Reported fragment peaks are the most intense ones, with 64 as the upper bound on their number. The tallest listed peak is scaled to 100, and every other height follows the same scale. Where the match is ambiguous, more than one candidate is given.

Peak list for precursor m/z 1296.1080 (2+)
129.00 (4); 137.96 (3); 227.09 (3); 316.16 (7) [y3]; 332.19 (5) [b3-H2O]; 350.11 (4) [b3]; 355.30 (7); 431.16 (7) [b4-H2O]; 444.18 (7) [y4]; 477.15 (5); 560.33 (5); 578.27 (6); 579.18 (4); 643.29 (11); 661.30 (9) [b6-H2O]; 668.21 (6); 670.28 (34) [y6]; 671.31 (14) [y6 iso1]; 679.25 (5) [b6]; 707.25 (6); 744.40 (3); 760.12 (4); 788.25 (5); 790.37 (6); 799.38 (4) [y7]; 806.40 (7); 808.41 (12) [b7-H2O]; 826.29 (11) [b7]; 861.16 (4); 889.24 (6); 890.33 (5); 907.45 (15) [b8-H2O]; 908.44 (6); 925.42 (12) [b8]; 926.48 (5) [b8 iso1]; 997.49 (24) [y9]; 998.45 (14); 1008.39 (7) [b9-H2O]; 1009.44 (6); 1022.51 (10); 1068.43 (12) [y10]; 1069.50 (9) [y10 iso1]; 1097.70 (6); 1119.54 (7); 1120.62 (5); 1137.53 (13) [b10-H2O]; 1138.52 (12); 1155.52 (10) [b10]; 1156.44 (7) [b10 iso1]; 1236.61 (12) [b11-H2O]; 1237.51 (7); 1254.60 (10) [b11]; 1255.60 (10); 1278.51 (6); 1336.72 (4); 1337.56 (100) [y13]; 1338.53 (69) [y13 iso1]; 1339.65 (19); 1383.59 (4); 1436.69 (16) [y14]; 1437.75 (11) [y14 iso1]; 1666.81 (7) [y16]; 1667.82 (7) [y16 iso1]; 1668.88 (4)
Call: TFTVTEM(ox)VTEVPGDAPTEPEKPEA (0.99)
Elemental formula: C112H175N25O43S
Mass error: +0.7 ppm
Explained intensity: 68%
Cleavages seen: 12 of 23
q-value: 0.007
From protein: Immunoglobulin G-binding protein G (spg, P06654)
Protein positions: 347-370
Taxon: Streptococcus sp.
Specificity: one end was not made by the enzyme

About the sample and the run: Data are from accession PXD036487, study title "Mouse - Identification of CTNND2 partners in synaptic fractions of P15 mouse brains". The sample under study is from Mus musculus. Brain subcellular fractionation gave CHAPS-solubilised synaptic membranes; co-IP used anti-CTNND2 or IgG cross-linked to protein G magnetic beads; on-bead trypsin/LysC digestion; C18 StageTip desalting; LC-MS/MS on an Orbitrap Fusion. The sample: strain: Swiss; material: brain synaptic membrane fraction; time: postnatal day 15. The proteins underwent trypsin digestion. Instrument and fragmentation method: Orbitrap Fusion, HCD. Expect fragment mass errors of up to 0.5 m/z.